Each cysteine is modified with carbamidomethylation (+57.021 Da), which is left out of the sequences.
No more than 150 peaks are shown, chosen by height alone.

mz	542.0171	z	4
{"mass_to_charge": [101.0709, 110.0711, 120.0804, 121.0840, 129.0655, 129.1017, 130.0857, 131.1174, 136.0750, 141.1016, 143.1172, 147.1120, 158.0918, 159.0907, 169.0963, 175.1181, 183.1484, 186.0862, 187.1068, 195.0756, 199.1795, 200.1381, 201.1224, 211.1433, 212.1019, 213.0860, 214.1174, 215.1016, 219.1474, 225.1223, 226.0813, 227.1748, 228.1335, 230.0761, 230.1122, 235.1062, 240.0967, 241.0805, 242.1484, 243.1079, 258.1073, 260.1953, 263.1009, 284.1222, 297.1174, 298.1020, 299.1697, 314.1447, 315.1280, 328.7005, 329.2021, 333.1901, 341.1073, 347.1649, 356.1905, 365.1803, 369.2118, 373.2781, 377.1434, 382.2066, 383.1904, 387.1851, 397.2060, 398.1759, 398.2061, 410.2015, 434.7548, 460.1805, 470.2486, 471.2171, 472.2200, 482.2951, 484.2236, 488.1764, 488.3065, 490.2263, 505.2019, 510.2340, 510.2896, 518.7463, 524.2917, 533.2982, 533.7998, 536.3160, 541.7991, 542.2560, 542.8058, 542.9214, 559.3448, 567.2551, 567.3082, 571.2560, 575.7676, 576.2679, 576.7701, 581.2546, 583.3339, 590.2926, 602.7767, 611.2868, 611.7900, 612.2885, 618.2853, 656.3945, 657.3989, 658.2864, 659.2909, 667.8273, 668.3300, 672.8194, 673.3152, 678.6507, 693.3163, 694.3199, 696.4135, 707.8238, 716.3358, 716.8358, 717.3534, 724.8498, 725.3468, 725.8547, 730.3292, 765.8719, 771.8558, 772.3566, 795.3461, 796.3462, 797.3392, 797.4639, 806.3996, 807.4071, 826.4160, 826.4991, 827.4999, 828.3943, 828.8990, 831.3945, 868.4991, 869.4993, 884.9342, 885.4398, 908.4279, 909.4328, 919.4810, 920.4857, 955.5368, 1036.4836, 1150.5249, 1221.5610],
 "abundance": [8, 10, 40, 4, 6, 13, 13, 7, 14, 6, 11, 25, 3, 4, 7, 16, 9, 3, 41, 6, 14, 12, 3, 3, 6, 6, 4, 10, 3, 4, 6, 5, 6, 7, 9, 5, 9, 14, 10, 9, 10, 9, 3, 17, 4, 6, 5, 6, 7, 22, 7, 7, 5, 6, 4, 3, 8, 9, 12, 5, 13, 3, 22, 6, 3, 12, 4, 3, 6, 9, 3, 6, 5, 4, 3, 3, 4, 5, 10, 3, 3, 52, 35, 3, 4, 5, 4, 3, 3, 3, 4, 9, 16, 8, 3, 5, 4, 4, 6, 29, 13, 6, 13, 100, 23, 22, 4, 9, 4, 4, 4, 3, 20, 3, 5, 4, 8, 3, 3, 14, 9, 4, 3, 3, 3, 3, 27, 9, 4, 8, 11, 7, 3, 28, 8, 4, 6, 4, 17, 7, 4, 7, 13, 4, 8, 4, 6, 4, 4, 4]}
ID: IQNDFVNLANQLHSSHGDR
Estimated probability: 99%
Mods: none | Formula: C91H141N31O31 | Calculated monoisotopic mass: 2164.0410 Da | Precursor mass error: -0.8 ppm | Matched intensity: 31% | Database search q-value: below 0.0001 | Neutral mass: 2164.039 Da
Assignments:
101.0709,imm Q
110.0711,imm H
120.0804,imm F
121.0840,imm F M+1
158.0918,y1-NH3
175.1181,y1
225.1223,b2-NH3
242.1484,b2
299.1697,int(NLA)
314.1447,int(ANQ)
347.1649,y3
356.1905,b3
377.1434,int(NDF)
398.1759,y7²⁺
471.2171,b4
472.2200,b4 M+1
484.2236,y4
505.2019,int(QNDF)
510.2340,y9-NH3²⁺
518.7463,y9²⁺
567.2551,y10-NH3²⁺
571.2560,y5
575.7676,y10²⁺
576.2679,y10²⁺ M+1
576.7701,y10²⁺ M+2
590.2926,a5
602.7767,y11-NH3²⁺
611.2868,y11²⁺
611.7900,y11²⁺ M+1
612.2885,y11²⁺ M+2
618.2853,b5
658.2864,y6
659.2909,y6 M+1
667.8273,y12²⁺
668.3300,y12²⁺ M+1
716.3358,y13-NH3²⁺
716.8358,y13-NH3²⁺ M+1
717.3534,b6
724.8498,y13²⁺
725.3468,y13²⁺ M+1
725.8547,y13²⁺ M+2
765.8719,y14-NH3²⁺
795.3461,y7
796.3462,y7 M+1
831.3945,b7
908.4279,y8
909.4328,y8 M+1
1036.4836,y9
1150.5249,y10
1221.5610,y11
Probably co-isolated: DVATILHWK [z=2] - y1 147.1120, b2 215.1016, y2 333.1901, b4 387.1851, y3 470.2486, y4 583.3339, y5 696.4135, y6 797.4639, y7 868.4991

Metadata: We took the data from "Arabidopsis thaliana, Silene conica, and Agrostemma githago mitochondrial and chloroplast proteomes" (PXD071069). Digestion: trypsin. Tandem mass spectra were obtained on Q Exactive HF by means of HCD fragmentation.